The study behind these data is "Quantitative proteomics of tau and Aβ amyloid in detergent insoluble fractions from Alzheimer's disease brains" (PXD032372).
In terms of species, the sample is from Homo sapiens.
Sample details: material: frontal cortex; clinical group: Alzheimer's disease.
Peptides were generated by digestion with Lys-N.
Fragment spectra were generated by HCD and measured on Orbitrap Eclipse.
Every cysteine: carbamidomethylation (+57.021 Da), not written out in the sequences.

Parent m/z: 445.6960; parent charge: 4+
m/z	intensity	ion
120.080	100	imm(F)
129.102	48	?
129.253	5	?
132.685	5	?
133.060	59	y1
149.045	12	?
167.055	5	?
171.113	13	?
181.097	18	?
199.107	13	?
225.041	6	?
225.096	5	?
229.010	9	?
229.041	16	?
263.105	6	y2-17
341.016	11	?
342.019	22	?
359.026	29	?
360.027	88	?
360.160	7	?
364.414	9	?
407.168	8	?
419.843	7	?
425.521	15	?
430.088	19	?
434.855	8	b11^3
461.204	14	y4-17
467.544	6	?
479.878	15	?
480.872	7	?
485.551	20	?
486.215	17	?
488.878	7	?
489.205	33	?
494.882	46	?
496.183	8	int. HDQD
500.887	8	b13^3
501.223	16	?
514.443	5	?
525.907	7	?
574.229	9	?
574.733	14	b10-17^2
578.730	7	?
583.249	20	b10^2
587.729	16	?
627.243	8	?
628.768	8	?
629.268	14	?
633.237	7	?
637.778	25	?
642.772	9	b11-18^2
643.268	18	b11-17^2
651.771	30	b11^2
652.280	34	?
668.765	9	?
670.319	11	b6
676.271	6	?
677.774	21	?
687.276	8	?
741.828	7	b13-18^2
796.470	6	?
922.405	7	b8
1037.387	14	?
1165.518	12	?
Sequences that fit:
* KTDTSHHDQDHPTFN [very likely]
Calculated mass: 1778.7608 Da | Intensity explained: 30% | Bond coverage: 6 of 14 | Organism: Homo sapiens | Neutral mass: 1778.755 Da